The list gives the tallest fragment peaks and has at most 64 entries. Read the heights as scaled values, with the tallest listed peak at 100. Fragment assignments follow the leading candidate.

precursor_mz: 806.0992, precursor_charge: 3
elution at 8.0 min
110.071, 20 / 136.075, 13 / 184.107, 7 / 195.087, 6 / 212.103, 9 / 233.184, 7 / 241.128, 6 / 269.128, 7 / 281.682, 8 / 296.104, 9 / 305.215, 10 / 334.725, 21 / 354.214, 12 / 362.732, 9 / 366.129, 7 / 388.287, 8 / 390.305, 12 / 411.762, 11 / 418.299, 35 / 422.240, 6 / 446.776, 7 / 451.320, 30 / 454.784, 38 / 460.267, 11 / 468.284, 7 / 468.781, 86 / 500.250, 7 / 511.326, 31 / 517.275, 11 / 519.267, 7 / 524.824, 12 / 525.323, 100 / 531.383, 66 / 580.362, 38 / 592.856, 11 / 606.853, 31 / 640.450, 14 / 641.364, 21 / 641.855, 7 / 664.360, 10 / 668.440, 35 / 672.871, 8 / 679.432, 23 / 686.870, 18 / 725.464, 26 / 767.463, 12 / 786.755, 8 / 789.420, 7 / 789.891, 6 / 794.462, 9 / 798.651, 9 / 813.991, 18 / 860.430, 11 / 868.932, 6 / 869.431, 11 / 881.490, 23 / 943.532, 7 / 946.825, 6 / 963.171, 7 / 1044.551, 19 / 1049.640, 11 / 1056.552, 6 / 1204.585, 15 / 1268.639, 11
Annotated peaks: imm. H (110.071) | imm. Y (136.075) | int PN-CO (184.107) | int HG (195.087) | int PN (212.103) | y2-H2O++ (281.682) | cleaved tag (305.215) | b3++ (334.725) | int YSD (366.129) | a1 (390.305) | b5++ (411.762) | b1 (418.299) | y1 (451.320) | b6-NH3++ (460.267) | b6++ (468.781) | b7++ (525.323) | b2 (531.383) | y2 (580.362) | b8++ (606.853) | a3 (640.450) | b3 (668.440) | y3 (679.432) | b9++ (686.870) | b4 (725.464) | y4 (794.462) | b12-H2O++ (860.430) | b12++ (869.431) | y5 (881.490) | y6 (1044.551) | b7 (1049.640) | y7 (1204.585)
Candidate: (tmtpro)-LIHGPNLYC(cam)YSDVEK(tmtpro)
Assignment confidence: near certain
Calculated monoisotopic mass: 2415.2754 Da
Mass error: +0.2 ppm
Intensity explained: 68%
Backbone bonds with an ion: 14 of 14
Order not shown by the fragments: none

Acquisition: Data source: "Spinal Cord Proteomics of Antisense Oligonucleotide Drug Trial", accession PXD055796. The sample comes from Homo sapiens. Sample details: run type: fraction series; material: spinal cord tissue; extract: high-pH reversed-phase peptide fraction; fraction: 05. Protease for the digest: trypsin. Spectra from Orbitrap Astral, fragmentation method HCD.